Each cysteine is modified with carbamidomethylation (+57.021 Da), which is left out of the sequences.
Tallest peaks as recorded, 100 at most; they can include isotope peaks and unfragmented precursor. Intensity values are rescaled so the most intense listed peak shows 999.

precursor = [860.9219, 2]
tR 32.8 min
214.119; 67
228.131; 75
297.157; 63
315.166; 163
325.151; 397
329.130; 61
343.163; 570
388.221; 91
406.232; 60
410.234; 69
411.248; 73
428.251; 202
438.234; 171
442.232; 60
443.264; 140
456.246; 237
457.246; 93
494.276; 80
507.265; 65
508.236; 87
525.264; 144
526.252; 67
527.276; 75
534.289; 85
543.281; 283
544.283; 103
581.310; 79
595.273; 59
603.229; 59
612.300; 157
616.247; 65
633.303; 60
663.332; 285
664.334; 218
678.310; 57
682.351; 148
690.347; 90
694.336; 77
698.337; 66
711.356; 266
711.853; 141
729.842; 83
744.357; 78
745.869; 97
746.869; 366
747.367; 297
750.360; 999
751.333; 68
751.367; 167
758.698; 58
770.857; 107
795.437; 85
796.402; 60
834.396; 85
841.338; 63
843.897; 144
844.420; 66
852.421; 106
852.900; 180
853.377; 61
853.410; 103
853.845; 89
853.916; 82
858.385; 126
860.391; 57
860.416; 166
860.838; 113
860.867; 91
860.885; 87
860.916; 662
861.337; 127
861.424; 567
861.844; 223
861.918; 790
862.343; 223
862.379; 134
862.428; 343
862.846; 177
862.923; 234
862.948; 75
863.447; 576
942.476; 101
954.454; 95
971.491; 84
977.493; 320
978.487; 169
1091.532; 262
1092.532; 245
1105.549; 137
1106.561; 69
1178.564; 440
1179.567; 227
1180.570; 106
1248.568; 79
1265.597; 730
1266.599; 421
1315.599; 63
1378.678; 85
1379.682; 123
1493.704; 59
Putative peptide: EVNLSSNNLSEQTGTK
How sure: firm, 99%
Mods: none
Theoretical neutral mass: 1719.8275 Da
Matched intensity: 55%
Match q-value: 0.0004
Measured neutral mass: 1719.829 Da
Order not fixed by the main ion series: T13-K16
Identified fragments: 214.119 (internal-VN), 315.166 (a3), 325.151 (b3-H2O), 343.163 (b3), 388.221 (y4-H2O), 406.232 (y4), 428.251 (a4), 438.234 (b4-H2O), 456.246 (b4), 457.246 (b4 iso1), 525.264 (b5-H2O), 526.252 (b5-NH3), 534.289 (y5), 543.281 (b5), 544.283 (b5 iso1), 612.300 (b6-H2O), 633.303 (y12²⁺), 663.332 (y6), 664.334 (y6 iso1), 744.357 (b7), 746.869 (y14²⁺), 747.367 (y14²⁺ iso1), 750.360 (y7), 751.367 (y7 iso1), 796.402 (y15²⁺), 852.421 (precursor-NH3²⁺), 858.385 (b8), 863.447 (y8), 954.454 (b9-NH3), 971.491 (b9), 977.493 (y9), 1091.532 (y10), 1092.532 (y10 iso1), 1178.564 (y11), 1179.567 (y11 iso1), 1180.570 (y11 iso2), 1248.568 (y12-NH3), 1265.597 (y12), 1266.599 (y12 iso1), 1315.599 (b12), 1378.678 (y13), 1379.682 (y13 iso1)

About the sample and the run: The sample originates from Adineta vaga. The sample: material: whole animal soluble protein extract. The digestion used trypsin. Instrument of acquisition: timsTOF Pro.